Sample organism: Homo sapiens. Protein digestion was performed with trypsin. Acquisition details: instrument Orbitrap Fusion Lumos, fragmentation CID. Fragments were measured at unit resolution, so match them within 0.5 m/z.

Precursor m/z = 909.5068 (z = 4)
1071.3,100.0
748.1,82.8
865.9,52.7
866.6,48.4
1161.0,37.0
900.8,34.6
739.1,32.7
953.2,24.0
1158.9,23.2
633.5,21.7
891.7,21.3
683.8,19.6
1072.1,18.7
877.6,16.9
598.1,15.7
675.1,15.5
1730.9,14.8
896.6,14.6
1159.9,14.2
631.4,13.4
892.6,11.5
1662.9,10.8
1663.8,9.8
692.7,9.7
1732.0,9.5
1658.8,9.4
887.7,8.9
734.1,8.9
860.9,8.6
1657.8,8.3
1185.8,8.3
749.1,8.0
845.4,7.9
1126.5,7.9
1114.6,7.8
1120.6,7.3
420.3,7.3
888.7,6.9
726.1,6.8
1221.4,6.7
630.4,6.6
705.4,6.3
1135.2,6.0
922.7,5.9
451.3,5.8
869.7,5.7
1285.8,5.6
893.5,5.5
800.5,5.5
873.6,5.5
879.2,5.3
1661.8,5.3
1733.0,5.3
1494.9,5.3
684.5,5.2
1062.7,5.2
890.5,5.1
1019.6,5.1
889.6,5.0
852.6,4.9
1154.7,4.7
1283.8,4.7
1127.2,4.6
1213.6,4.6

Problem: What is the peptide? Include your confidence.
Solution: [+304.2071]-K[+304.2071]EVTQATQPEAIPQGTNITEEK[+304.2071]PGR [0.99]

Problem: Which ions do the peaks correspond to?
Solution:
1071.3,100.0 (y(17)^2+)
748.1,82.8 (b(8)^2+)
865.9,52.7 (y(13)^2+)
866.6,48.4 (b(2))
1161.0,37.0 (unassigned)
900.8,34.6 (unassigned)
739.1,32.7 (b(8)-H2O^2+)
953.2,24.0 (b(12)^2+)
1158.9,23.2 (unassigned)
633.5,21.7 (b(6)^2+)
891.7,21.3 (unassigned)
683.8,19.6 (b(7)^2+)
1072.1,18.7 (unassigned)
877.6,16.9 (unassigned)
598.1,15.7 (b(5)^2+)
675.1,15.5 (unassigned)
1730.9,14.8 (y(13) or b(24)^2+)
896.6,14.6 (b(11)^2+)
1159.9,14.2 (unassigned)
631.4,13.4 (unassigned)
892.6,11.5 (unassigned)
1662.9,10.8 (unassigned)
1663.8,9.8 (unassigned)
692.7,9.7 (unassigned)
1732.0,9.5 (unassigned)
1658.8,9.4 (unassigned)
887.7,8.9 (b(11)-H2O^2+)
734.1,8.9 (unassigned)
860.9,8.6 (b(10)^2+)
1657.8,8.3 (unassigned)
1185.8,8.3 (y(19)^2+)
749.1,8.0 (unassigned)
845.4,7.9 (unassigned)
1126.5,7.9 (unassigned)
1114.6,7.8 (unassigned)
1120.6,7.3 (y(7))
420.3,7.3 (unassigned)
888.7,6.9 (unassigned)
726.1,6.8 (unassigned)
1221.4,6.7 (y(20)^2+)
630.4,6.6 (unassigned)
705.4,6.3 (unassigned)
1135.2,6.0 (y(18)^2+)
922.7,5.9 (y(14)^2+)
451.3,5.8 (unassigned)
869.7,5.7 (unassigned)
1285.8,5.6 (unassigned)
893.5,5.5 (unassigned)
800.5,5.5 (unassigned)
873.6,5.5 (y(5)-NH3)
879.2,5.3 (unassigned)
1661.8,5.3 (unassigned)
1733.0,5.3 (unassigned)
1494.9,5.3 (b(8))
684.5,5.2 (unassigned)
1062.7,5.2 (unassigned)
890.5,5.1 (y(5))
1019.6,5.1 (y(6))
889.6,5.0 (unassigned)
852.6,4.9 (unassigned)
1154.7,4.7 (unassigned)
1283.8,4.7 (unassigned)
1127.2,4.6 (unassigned)
1213.6,4.6 (unassigned)

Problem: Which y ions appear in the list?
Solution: y5, y6, y7, y13, y14, y17, y18, y19 and y20.

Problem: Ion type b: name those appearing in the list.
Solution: b2, b5, b6, b7, b8, b10, b11 and b12.

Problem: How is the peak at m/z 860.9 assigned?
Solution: mz=860.9; ion=b(10)^2+; description=the first 10 residues (KEVTQATQPE), charge 2+